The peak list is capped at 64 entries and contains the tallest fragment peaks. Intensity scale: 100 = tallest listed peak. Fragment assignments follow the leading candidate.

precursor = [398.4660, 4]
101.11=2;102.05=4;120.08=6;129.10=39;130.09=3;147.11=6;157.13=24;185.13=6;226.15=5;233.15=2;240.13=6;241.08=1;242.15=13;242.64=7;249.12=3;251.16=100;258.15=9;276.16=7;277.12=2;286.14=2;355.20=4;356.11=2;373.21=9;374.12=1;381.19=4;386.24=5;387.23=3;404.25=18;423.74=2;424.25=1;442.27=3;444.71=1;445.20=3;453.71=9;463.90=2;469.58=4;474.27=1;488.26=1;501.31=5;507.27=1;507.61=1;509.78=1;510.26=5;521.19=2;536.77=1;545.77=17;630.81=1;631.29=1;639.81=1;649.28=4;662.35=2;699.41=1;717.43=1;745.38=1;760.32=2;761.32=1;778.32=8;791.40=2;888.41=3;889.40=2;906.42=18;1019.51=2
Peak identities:
imm(K)	101.11
imm(E)	102.05
imm(F)	120.08
y1-H2O	129.10
y1-NH3	130.09
y1	147.11
a2	157.13
b2	185.13
int PK	226.15
y4-H2O^2+	242.15
y4-NH3^2+	242.64
int FE-CO	249.12
y4^2+	251.16
y2-H2O	258.15
y2	276.16
int FE	277.12
int PKE	355.20
y3-H2O	386.24
y3-NH3	387.23
y3	404.25
b7^2+	423.74
b4-H2O	424.25
b4	442.27
y11^3+	469.58
b8^2+	488.26
y12^3+	507.27
int FEED	521.19
b9-H2O^2+	536.77
b9^2+	545.77
y10-H2O^2+	630.81
y10^2+	639.81
b6-H2O	699.41
b6	717.43
y6	745.38
Call: ALKEKFEEDPKEK (confident, 99%)
Chemical formula: C71H115N17O24
Precursor mass error: +3.0 ppm
Explained intensity: 75%
Backbone bonds with an ion: 11 of 12
Organism: Methanococcus maripaludis
Order taken from the database: K5-F6

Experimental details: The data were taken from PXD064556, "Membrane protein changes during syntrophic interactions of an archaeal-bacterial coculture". Species listed for the study: Nitratidesulfovibrio vulgaris str. Hildenborough and Methanococcus maripaludis S2. The sample: treatment: monoculture; material: whole cells; medium: CCMA medium, anaerobic, 37 °C; time: stationary phase. Digested with trypsin. Run on Orbitrap Exploris 480, fragmented with HCD.